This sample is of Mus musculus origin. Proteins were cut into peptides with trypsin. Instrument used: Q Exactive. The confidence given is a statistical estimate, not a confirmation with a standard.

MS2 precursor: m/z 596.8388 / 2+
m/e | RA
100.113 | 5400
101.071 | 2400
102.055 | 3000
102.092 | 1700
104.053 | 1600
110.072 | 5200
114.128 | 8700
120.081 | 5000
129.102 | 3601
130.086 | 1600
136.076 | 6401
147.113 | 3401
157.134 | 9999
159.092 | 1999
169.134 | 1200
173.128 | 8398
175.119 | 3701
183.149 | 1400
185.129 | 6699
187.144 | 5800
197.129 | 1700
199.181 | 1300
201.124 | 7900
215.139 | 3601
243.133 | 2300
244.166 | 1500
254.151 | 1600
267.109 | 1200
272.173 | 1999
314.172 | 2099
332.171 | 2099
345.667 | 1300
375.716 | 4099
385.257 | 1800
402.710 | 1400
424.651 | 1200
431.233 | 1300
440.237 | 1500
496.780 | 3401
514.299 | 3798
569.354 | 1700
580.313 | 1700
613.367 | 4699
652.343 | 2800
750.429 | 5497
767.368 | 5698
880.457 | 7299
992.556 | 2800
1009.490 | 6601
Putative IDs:
1) SLLEHVELPR (0.99)
Chemical formula: C53H89N15O16
Matched intensity: 35%
Backbone bonds with an ion: 8 of 9
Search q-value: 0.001
Peaks accounted for: 175.12 (y1), 272.17 (y2), 385.26 (y3), 514.30 (y4), 613.37 (y5), 750.43 (y6), 375.72 (y6(2+)), 440.24 (y7(2+)), 992.56 (y8), 496.78 (y8(2+)), 201.12 (b2), 580.31 (b5), 431.23 (y7-H2O(2+)), 173.13 (a2), 102.06 (immonium E), 110.07 (immonium H)